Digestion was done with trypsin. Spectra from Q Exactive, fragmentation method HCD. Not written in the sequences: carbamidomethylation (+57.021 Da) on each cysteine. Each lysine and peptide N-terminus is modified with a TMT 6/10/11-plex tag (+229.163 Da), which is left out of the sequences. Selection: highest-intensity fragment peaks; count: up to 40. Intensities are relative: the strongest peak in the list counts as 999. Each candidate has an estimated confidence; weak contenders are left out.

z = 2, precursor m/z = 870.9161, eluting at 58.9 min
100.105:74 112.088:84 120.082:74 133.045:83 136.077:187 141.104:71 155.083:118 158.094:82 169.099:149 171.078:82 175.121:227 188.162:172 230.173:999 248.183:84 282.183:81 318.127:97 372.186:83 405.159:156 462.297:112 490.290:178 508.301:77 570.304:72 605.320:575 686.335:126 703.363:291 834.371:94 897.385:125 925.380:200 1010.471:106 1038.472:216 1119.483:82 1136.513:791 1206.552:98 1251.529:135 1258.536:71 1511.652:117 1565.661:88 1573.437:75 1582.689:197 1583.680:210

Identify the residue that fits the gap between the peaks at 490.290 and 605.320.
Gap 115.030: asparagine (N) with deamidation, residue mass 115.027.

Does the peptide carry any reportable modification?
Yes. Reportable: deamidation on N3.

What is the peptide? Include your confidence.
PYN[Deamidated]CCLPALSCR
Probability correct: 0.99

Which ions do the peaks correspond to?
112.088: imm. R-NH3
133.045: imm. C(cam)
136.077: imm. Y
141.104: internal PA-CO
158.094: y1-NH3
169.099: internal PA
175.121: y1
230.173: tag ion
282.183: internal LPA
318.127: y2-NH3
405.159: y3-NH3
462.297: a2
490.290: b2
605.320: b3
686.335: y6-NH3
703.363: y6
897.385: a5
925.380: b5
1010.471: a6
1038.472: b6
1119.483: y9-NH3
1136.513: y9
1206.552: b8
1251.529: y10